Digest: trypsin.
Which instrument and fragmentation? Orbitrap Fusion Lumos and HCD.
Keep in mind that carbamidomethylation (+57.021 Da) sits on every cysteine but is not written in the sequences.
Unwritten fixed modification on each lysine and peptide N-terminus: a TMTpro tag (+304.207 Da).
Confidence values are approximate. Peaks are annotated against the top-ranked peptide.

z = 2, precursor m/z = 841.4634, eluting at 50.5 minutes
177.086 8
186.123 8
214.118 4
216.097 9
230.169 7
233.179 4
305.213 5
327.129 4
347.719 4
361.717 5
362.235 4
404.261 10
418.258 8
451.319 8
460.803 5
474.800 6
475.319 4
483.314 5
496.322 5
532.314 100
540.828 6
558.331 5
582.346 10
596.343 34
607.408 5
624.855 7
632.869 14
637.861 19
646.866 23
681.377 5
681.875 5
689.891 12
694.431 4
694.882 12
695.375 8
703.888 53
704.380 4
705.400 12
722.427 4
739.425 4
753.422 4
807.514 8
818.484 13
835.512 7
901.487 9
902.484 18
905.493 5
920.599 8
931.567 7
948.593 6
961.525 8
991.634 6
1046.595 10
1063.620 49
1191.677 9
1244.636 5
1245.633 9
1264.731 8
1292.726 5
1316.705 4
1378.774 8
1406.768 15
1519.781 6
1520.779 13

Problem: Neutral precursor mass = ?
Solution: With 1.00728 as the proton mass, (m/z − 1.00728) × 2 = 1680.912 Da.

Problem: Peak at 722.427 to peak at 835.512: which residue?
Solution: The distance between the peaks is 113.085, which fits the residue mass of leucine or isoleucine (L/I), 113.084.

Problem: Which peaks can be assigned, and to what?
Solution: 532.314 b6++ | 703.888 b9++ | 1063.620 b6+ | 596.343 b7++ | 646.866 b8++ | 637.861 b8-H2O++ | 1406.768 b9+ | 818.484 b4-NH3+ | 694.882 b9-H2O++ | 705.400 b3-NH3+ | 1046.595 b6-NH3+ | 1191.677 b7+ | 216.097 int(TN) | 177.086 y2+ | 1378.774 a9+ | 186.123 int(NV-CO) | 807.514 a4+ | 1264.731 a8+ | 695.375 b9-NH3++ | 920.599 a5+ | 931.567 b5-NH3+ | 835.512 b4+ | 948.593 b5+ | 558.331 b2-NH3+ | 305.213 intact tag | 1292.726 b8+ | 694.431 a3+ | 722.427 b3+ | 753.422 b10++ | 214.118 int(NV)

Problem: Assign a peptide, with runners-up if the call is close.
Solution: RNFILDQTNVSA (confidence 99%)

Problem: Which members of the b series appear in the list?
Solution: b3, b4, b5, b6, b7, b8, b9 and b10.

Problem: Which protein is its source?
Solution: Heterogeneous nuclear ribonucleoprotein U (HNRNPU, Q00839), residues 575 to 586.

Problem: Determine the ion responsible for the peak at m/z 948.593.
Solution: That's b5+ at m/z 948.593, in other words the first 5 residues (RNFIL), charge 1+.